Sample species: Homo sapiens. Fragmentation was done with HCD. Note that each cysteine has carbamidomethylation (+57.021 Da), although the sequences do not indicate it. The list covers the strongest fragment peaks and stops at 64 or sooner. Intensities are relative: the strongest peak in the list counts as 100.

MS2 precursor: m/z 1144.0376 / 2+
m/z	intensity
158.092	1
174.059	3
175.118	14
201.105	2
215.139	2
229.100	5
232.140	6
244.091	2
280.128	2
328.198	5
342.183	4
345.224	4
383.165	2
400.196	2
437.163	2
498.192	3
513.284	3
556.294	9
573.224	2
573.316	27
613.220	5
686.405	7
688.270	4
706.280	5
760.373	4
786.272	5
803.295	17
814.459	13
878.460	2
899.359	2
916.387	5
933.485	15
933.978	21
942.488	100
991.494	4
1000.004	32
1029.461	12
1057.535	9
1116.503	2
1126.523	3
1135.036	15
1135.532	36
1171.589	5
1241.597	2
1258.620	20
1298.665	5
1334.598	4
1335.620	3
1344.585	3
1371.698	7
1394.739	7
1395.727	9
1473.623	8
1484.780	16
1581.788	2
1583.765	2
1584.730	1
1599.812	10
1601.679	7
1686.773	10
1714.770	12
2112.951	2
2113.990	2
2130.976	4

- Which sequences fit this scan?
  (+42.01)-MDDQRDLISNNEQLPMLGR
Conf.: 99%
Alternatives: none

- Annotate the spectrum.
  942.488	y16²⁺
1135.532	precursor-NH3²⁺
1000.004	y17²⁺
573.316	y5
933.978	y16-NH3²⁺
1258.620	y11
803.295	b6
1484.780	y13
1135.036	precursor-H2O²⁺
933.485	y16-H2O²⁺
175.118	y1
814.459	y7
1714.770	b14
1029.461	b8
1686.773	a14
1599.812	y14
556.294	y5-NH3
1057.535	y9
1473.623	b12
1601.679	b13
686.405	y6
1371.698	y12
232.140	y2
916.387	b7
229.100	internal PM
786.272	b6-NH3
328.198	y3-NH3
1171.589	y10
688.270	b5
991.494	y17-NH3²⁺
345.224	y3
342.183	internal LPM
1344.585	b11
174.059	b1
400.196	internal DQR
1241.597	y11-NH3
201.105	internal PM-CO
1581.788	y14-H2O
2112.951	b18
244.091	internal DQ
899.359	b7-NH3
1116.503	b9
878.460	y15²⁺
158.092	y1-NH3

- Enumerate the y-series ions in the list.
  y1, y2, y3, y5, y6, y7, y9, y10, y11, y12, y13, y14, y15, y16 and y17.